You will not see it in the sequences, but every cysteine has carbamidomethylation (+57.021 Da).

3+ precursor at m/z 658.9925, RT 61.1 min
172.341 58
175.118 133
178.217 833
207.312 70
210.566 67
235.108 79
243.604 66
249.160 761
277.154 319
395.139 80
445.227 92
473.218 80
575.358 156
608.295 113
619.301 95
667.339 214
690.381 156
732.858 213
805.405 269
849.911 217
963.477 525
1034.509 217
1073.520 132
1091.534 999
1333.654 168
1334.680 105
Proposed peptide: LYYAMK[GG]GAGTDDSTLVR
Confidence: 0.99
Runners-up: none found
Mods: a diglycine remnant of ubiquitin on K6
Chemical formula: C85H135N23O29S
Mass error: +2.0 ppm
Bonds covered: 10 of 16
Protein: Annexin A7 (ANXA7, P20073)
Organism: Homo sapiens
Fragment assignments:
- 175.118: y1
- 235.108: internal YA
- 249.160: a2
- 277.154: b2
- 575.358: y5
- 667.339: y12^2
- 690.381: y6
- 732.858: y13^2
- 805.405: y7
- 849.911: y15^2
- 963.477: y9
- 1034.509: y10
- 1073.520: y11-H2O
- 1091.534: y11
- 1333.654: y12

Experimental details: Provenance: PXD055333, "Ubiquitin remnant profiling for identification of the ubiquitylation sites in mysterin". organism=Homo sapiens. Conditions of this sample: strain: HEK293T; material: cells; genotype: mysterin RZ finger mutant (H4509A) overexpression; extract: K-ε-GG ubiquitin remnant peptide enrichment. Proteolytic enzyme: trypsin. Instrument = Orbitrap Fusion Lumos; fragmentation = HCD.